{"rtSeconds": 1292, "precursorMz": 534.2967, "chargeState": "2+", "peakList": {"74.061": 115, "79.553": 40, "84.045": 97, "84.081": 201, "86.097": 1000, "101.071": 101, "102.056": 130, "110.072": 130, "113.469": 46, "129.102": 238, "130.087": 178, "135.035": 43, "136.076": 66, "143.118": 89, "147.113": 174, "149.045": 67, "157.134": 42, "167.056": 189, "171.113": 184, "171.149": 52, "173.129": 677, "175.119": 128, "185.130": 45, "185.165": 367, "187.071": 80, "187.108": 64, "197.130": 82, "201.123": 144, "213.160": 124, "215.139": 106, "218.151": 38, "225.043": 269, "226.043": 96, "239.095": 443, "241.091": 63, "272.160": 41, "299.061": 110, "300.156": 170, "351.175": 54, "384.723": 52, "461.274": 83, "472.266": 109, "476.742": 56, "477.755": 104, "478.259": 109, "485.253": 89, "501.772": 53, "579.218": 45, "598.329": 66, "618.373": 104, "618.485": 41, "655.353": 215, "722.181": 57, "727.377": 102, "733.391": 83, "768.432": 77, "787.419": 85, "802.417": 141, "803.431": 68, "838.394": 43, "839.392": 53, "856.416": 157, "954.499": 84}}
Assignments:
84.045  immonium E-18
84.081  immonium K-17
86.097  immonium L/I
102.056  immonium E
110.072  immonium H
129.102  y1-18
130.087  y1-17
143.118  a2
147.113  y1
171.113  b2
201.123  y2-17
218.151  y2
272.160  a3
300.156  b3
351.175  internal GHGV
384.723  y8(2+)
461.274  y5
477.755  y10(2+)
478.259  y10(2+)+i
598.329  y6
655.353  y7
768.432  y8
954.499  y10
Putative peptide: IGEIGHGVSAK
How sure: secure
Could also be: none
Modifications: none
Elemental formula: C46H78N14O15
Precursor error: +1.6 ppm
Cleavages seen: 8 of 10
Precursor neutral mass: 1066.579 Da

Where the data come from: Enzymatic digestion was performed using trypsin. Fragmentation = HCD.